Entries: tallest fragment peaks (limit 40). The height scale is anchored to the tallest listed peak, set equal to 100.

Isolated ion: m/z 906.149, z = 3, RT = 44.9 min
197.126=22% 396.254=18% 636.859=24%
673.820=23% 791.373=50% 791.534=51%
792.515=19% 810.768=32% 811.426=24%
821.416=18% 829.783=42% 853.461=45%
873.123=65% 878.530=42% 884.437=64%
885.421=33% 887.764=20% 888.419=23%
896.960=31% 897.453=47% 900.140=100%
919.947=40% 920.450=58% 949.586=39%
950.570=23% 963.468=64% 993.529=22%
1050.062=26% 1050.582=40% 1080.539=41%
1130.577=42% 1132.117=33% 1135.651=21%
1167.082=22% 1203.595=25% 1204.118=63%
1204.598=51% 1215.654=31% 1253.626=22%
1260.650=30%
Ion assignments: [(396.25, "y7(2+)"), (636.86, "y11(2+)"), (791.37, "b16(2+)"), (878.53, "y8"), (884.44, "b17(2+)"), (900.14, "precursor-H2O(3+)"), (919.95, "b18(2+)"), (920.45, "b18(2+) iso1"), (949.59, "y9"), (963.47, "b19(2+)"), (993.53, "y18(2+)"), (1050.06, "y19(2+)"), (1135.65, "y10"), (1215.65, "y22(2+)")]
Sequence: SAAGPAYLQEAARSAHWASPPLVPLR
Estimated confidence: good
Competing matches: nothing close
Modifications: none | Molecular formula: C123H190N36O34 | Calculated mass: 2715.4245 Da | Precursor neutral mass: 2715.425 Da

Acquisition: Conditions of this sample: run type: standard. Tandem mass spectra were obtained by HCD. Source: synthetic peptides.